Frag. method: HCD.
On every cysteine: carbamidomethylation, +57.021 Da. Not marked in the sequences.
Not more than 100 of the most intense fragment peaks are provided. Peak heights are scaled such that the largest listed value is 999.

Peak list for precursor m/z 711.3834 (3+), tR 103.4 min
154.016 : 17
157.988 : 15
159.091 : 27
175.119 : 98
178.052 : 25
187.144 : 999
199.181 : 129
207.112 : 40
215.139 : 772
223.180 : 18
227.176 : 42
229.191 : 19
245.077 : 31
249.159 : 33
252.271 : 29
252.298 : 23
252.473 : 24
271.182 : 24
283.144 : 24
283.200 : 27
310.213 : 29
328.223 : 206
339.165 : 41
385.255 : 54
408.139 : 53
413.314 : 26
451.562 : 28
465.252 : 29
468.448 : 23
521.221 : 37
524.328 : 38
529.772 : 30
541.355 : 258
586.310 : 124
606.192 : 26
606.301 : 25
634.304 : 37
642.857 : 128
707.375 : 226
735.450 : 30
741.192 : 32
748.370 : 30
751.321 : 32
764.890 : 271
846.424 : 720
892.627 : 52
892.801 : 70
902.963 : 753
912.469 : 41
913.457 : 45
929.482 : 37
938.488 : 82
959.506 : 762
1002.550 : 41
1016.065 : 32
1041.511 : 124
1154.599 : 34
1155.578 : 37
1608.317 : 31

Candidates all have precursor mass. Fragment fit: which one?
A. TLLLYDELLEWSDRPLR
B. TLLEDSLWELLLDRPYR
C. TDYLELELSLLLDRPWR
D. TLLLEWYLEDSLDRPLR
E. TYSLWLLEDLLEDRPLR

Option A.

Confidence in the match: secure
Peaks accounted for: {"187.144": "a2", "215.139": "b2", "959.506": "y15 2+", "902.963": "y14 2+", "846.424": "y13 2+", "764.890": "y12 2+", "541.355": "y4", "707.375": "y11 2+", "328.223": "b3", "199.181": "internal-LL-CO", "642.857": "y10 2+", "586.310": "y9 2+", "1041.511": "y8-NH3", "175.119": "y1", "385.255": "y3", "408.139": "internal-YDE", "227.176": "internal-LL", "912.469": "y7-NH3", "524.328": "y4-NH3", "521.221": "internal-LYDE", "929.482": "y7", "1154.599": "y9-NH3", "245.077": "internal-DE", "529.772": "y8 2+", "465.252": "y7 2+", "310.213": "b3-H2O", "159.091": "immonium W", "271.182": "y4 2+"}